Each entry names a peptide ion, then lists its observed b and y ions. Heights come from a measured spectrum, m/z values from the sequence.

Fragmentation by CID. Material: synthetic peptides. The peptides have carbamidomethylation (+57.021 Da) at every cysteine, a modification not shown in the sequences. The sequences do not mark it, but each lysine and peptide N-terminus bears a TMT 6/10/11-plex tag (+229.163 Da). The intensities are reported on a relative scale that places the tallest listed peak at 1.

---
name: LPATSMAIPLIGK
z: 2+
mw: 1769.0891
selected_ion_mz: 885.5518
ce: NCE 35
mz_values: [343.254, 376.276, 433.297, 440.307, 511.344, 546.381, 612.392, 659.465, 699.424, 714.428, 756.518, 830.464, 869.602, 901.501, 940.639, 1014.586, 1071.680, 1158.712, 1224.722, 1259.760, 1330.797, 1337.806, 1394.828, 1427.849]
intensity_values: [0.22, 0.03, 0.16, 0.01, 0.03, 0.08, 0.05, 0.02, 0.05, 0.02, 1.00, 0.10, 0.10, 0.27, 0.10, 0.44, 0.05, 0.07, 0.03, 0.04, 0.01, 0.04, 0.01, 0.43]
assignment: ["b1", "y1", "y2", "b2", "b3", "y3", "b4", "y4", "b5", "y12++", "y5", "b6", "y6", "b7", "y7", "b8", "y8", "y9", "b10", "y10", "y11", "b11", "b12", "y12"]

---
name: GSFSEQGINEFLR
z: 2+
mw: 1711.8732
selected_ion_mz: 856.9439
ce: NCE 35
mz_values: [287.192, 288.203, 374.224, 396.224, 435.271, 521.292, 564.314, 608.324, 678.357, 737.367, 791.441, 865.425, 922.447, 976.521, 1035.531, 1105.564, 1149.574, 1192.596, 1278.616, 1339.664, 1425.685, 1426.696, 1538.769]
intensity_values: [0.13, 0.02, 0.22, 0.01, 0.42, 0.30, 0.13, 0.27, 0.28, 1.00, 0.11, 0.35, 0.50, 0.81, 0.66, 0.23, 0.28, 0.49, 0.70, 0.32, 0.30, 0.35, 0.46]
assignment: ["b1", "y2", "b2", "y6++", "y3", "b3", "y4", "b4", "y5", "b5", "y6", "b6", "b7", "y8", "b8", "y9", "b9", "y10", "b10", "y11", "b11", "y12", "b12"]

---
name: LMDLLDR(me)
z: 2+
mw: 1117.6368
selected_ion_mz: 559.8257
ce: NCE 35
mz_values: [189.135, 304.162, 343.254, 417.246, 474.295, 530.330, 589.322, 645.357, 702.406, 776.397, 815.490, 930.517]
intensity_values: [0.32, 0.02, 0.11, 0.01, 0.08, 0.88, 1.00, 0.06, 0.17, 0.17, 0.17, 0.90]
assignment: ["y1", "y2", "b1", "y3", "b2", "y4", "b3", "y5", "b4", "y6", "b5", "b6"]

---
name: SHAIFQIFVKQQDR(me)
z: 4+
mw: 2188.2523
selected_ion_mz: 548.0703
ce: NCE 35
mz_values: [189.135, 227.634, 263.153, 304.162, 319.695, 388.563, 393.229, 426.257, 432.220, 454.261, 457.258, 459.272, 468.944, 508.806, 513.800, 517.966, 525.298, 560.279, 579.340, 582.340, 586.687, 587.335, 629.373, 636.869, 638.382, 667.716, 702.912, 776.446, 785.451, 815.498, 832.988, 868.506, 913.509]
intensity_values: [0.05, 0.08, 0.15, 0.03, 0.38, 0.02, 0.23, 0.04, 0.03, 0.16, 0.82, 0.17, 0.05, 0.25, 0.43, 0.29, 0.34, 0.05, 0.02, 0.77, 0.01, 0.08, 0.03, 0.06, 0.86, 0.04, 0.61, 1.00, 0.08, 0.01, 0.09, 0.02, 0.03]
assignment: ["y1", "b2++", "b3++", "y2", "b4++", "y7+++", "b5++", "y8+++", "y3", "b2", "b6++", "y5++", "y9+++", "y6++", "b7++", "y10+++", "b3", "y4", "y12+++", "y7++", "b11+++", "b8++", "b12+++", "b9++", "b4", "b13+++", "y9++", "y10++", "b5", "b10++", "y11++", "y12++", "b6"]